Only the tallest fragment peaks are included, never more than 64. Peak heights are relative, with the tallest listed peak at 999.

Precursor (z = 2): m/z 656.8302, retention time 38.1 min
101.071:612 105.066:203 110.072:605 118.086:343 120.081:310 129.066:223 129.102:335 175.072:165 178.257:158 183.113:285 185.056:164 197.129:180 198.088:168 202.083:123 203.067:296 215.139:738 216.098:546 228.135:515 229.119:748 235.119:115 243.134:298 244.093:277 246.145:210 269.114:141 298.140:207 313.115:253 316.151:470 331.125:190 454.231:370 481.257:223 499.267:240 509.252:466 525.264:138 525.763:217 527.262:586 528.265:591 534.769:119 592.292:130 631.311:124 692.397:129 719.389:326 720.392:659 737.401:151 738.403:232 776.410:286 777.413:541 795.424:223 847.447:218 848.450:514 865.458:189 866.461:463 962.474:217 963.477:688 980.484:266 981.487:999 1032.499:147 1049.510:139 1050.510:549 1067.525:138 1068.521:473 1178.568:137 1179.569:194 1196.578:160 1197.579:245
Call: ELFHPLGADSQV 0.99
Modified residues: none
Theoretical neutral mass: 1311.6459 Da
Matched intensity: 45%
Backbone bonds with an ion: 7 of 11
Source protein: Solute carrier family 2, facilitated glucose transporter member 1 (SLC2A1, P11166)
Protein positions: 481-492
Protein's organism: Homo sapiens
Order taken from the database: E1-L2, F3-H4, P5-L6, G7-A8
What each peak is: 118.086 y(1), 246.145 y(2), 243.134 b(2), 527.262 b(4), 737.401 b(6), 865.458 b(8), 980.484 b(9), 1067.525 b(10), 228.135 y(2)-H2O, 229.119 y(2)-NH3, 316.151 y(3)-NH3, 509.252 b(4)-H2O, 719.389 b(6)-H2O, 776.410 b(7)-H2O, 847.447 b(8)-H2O, 962.474 b(9)-H2O, 1049.510 b(10)-H2O, 215.139 a(2), 499.267 a(4), 244.093 internal GAD, 313.115 internal DSQ-H2O, 331.125 internal DSQ, 454.231 internal PLGAD, 101.071 immonium Q, 110.072 immonium H, 120.081 immonium F

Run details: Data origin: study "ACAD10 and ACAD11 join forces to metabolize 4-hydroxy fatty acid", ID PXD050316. Origin (species): Homo sapiens. HA/SBP-tagged ACAD10 affinity-purified from HepG2 lysate with anti-HA or streptavidin beads; S-Trap digestion with trypsin/LysC; nano-LC reversed-phase C18 gradient; Orbitrap Fusion Lumos DDA with HCD, Orbitrap MS1/MS2; Proteome Discoverer Sequest search. Sample details: material: cell lysate affinity pull-down; extract: anti-HA pull-down. MS/MS on Orbitrap Fusion Lumos, fragmentation by HCD.